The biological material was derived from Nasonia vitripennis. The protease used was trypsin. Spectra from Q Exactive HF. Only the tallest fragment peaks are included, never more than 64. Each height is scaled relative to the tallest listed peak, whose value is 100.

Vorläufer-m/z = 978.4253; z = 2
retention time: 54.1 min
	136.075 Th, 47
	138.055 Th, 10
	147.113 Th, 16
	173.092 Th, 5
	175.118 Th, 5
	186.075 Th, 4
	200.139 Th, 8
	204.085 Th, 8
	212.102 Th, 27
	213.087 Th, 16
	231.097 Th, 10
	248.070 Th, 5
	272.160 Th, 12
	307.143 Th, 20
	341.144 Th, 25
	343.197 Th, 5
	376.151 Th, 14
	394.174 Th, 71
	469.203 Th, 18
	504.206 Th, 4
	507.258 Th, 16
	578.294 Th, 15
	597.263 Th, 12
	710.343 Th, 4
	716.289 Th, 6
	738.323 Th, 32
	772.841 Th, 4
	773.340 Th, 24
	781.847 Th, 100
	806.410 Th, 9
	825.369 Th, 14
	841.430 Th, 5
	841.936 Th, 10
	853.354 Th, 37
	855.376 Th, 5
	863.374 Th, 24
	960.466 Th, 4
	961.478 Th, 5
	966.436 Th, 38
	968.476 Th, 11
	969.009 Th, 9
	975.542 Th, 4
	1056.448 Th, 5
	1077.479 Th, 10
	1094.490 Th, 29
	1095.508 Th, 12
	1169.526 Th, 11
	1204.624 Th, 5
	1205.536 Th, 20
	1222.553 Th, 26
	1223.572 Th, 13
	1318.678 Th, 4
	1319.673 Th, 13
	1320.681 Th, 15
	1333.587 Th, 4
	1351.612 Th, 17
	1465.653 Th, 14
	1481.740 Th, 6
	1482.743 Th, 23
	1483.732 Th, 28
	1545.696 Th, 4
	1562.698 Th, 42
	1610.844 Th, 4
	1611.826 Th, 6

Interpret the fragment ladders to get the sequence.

The uncharged mass of the precursor at m/z 978.4253 (2+) is 1954.836 Da.

y series, read from the C-terminus, starting from water plus a proton (19.018):
y1 147.113: +128.095 = K
y2 307.143: +160.030 = C(+57.02)
y3 394.174: +87.031 = S
y4 507.258: +113.084 = L/I
y5 578.294: +71.036 = A
y6 738.323: +160.029 = C(+57.02)
y7 853.354: +115.031 = D
y8 966.436: +113.082 = L/I
y9 1094.490: +128.054 = Q
y10 1222.553: +128.063 = Q
y12 1465.653: +243.100 = possibly D + Q, or E + N, or G + W (order not shown)
Going from the last y ion to the whole peptide (MH+): 490.19 = unidentified residues

So far the sequence reads <gap 490.19><gap 243.100>QQLDC[+57.0215]ALSC[+57.0215]K, with masses in place of the unread parts. Each L may be isoleucine.

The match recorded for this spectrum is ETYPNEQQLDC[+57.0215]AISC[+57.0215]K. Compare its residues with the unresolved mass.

490.19 Da is ETYP, whose residues add up to 490.206.
243.100 Da is NE, whose residues add up to 243.086.
Peptide mass: 1954.840 Da (calculated).

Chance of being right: 99%
Peak identities:
136.075	Y immonium
147.113	y1+
212.102	internal PN
213.087	b2-H2O+
231.097	b2+
248.070	internal SC[+57.0215]
272.160	internal AIS
307.143	y2+
341.144	internal PNE
376.151	b3-H2O+
394.174	y3+
469.203	internal PNEQ
504.206	internal YPNE
507.258	y4+
578.294	y5+
597.263	internal PNEQQ
710.343	internal PNEQQL
716.289	b6-H2O+
738.323	y6+
772.841	y13-H2O++
773.340	y13-NH3++
781.847	y13++
853.354	y7+
863.374	y14++
966.436	y8+
1077.479	y9-NH3+
1094.490	y9+
1205.536	y10-NH3+
1222.553	y10+
1333.587	y11-H2O+
1465.653	y12+